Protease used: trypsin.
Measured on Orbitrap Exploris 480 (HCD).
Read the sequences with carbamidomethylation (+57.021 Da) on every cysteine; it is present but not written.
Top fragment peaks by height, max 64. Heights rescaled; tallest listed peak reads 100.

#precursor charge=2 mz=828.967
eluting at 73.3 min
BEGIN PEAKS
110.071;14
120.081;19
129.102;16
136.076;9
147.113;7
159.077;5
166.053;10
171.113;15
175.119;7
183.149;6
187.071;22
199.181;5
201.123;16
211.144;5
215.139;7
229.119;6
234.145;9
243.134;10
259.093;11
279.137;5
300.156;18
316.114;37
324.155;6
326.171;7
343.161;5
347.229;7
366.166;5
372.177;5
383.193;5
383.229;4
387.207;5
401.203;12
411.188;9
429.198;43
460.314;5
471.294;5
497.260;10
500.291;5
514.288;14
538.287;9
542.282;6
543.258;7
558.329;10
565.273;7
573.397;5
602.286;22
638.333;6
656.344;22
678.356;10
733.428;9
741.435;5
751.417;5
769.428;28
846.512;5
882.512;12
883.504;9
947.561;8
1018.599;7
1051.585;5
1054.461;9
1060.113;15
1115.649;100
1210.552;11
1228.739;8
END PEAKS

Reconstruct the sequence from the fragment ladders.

Precursor record: m/z 828.967 | charge 2+ | neutral mass 1655.919 Da.

The y-ion series, read from the C-terminus, with a start of 19.018 (water plus a proton):
y1 147.113: +128.095 = K
y2 234.145: +87.032 = S
y3 347.229: +113.084 = L/I
y4 460.314: +113.085 = L/I
y5 573.397: +113.083 = L/I
y6 733.428: +160.031 = C(+57.02)
y7 846.512: +113.084 = L/I
y8 947.561: +101.049 = T
y9 1018.599: +71.038 = A
y10 1115.649: +97.050 = P
y11 1228.739: +113.090 = L/I
From the final y ion to the full peptide (MH+): 428.19 = an open gap

From the N-terminus, the b series, with one proton (1.007) as its origin:
b2 171.113: +170.106 = tentatively A + V, or G + L/I, order unknown
b3 300.156: +129.043 = E
b4 429.198: +129.042 = E
b5 542.282: +113.084 = L/I

These singly charged ions give only part of the sequence: [170.106 Da]EELPATLCLLLSK. Mass does not tell L from I, so L stands for either.

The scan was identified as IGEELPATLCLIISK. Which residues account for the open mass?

Gap 170.106 -> IG (170.106)
Its calculated mass is 1655.917 Da, and the precursor gives 1655.919.

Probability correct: 0.99
Peaks accounted for:
y1-H2O	129.102
y1	147.113
b2	171.113
y2	234.145
b3	300.156
int(GEE)	316.114
y3	347.229
int(EEL)	372.177
int(LPAT)	383.229
int(LCL)	387.207
a4	401.203
b4-H2O	411.188
b4	429.198
y4	460.314
int(LCLI)	500.291
a5	514.288
b5	542.282
int(PATLC)	543.258
y10++	558.329
y5	573.397
int(PATLCL)	656.344
y6	733.428
y7	846.512
y8	947.561
y9	1018.599
y10	1115.649
y11	1228.739